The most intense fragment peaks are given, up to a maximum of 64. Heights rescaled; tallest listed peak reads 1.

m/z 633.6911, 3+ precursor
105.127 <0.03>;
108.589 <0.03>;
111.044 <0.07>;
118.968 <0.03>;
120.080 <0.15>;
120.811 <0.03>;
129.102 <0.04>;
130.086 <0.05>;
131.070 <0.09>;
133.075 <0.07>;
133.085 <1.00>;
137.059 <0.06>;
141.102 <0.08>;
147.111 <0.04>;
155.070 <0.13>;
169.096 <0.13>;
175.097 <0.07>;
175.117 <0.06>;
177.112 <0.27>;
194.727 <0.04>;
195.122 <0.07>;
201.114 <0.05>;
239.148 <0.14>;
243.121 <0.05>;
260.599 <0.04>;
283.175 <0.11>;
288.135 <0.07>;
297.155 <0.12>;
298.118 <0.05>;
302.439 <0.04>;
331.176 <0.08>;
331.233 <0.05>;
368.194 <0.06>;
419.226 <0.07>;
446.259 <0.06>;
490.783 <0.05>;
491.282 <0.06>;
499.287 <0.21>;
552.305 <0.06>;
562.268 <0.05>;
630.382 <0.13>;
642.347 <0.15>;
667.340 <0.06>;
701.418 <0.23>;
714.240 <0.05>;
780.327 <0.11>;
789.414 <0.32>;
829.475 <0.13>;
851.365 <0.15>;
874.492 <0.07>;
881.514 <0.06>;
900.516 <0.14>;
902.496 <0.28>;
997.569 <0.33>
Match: KVDVEAFLPAQAAIDAIK - 99%
Formula: C87H143N21O26
Theoretical neutral mass: 1898.0513 Da
Cleavages seen: 10 of 17
Source protein: Soluble inorganic pyrophosphatase 2 (PPA2, P21216)
Species: Arabidopsis thaliana
Precursor neutral mass: 1898.051 Da
Residues the ladder does not order: K1-A6, A13-I14, A16-I17
Peak annotations: imm(F) (120.08), y1-H2O (129.10), y1-NH3 (130.09), y1 (147.11), int PAQ (297.16), y3 (331.23), int PAQA (368.19), y4 (446.26), y10++ (499.29), y6 (630.38), b6 (642.35), y7 (701.42), b7 (789.41), y8 (829.48), y9 (900.52), b8 (902.50), y10 (997.57)

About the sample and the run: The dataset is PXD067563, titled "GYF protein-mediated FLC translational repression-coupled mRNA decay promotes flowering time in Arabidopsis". Species of origin: Arabidopsis thaliana. Conditions of this sample: material: seedlings; time: 1 week old; genotype: wild type; treatment: GFP-Trap pull-down; extract: GFP-Trap immunoprecipitate, on-bead digest. Proteolysis: trypsin. Recorded with HCD fragmentation (instrument: Orbitrap Eclipse).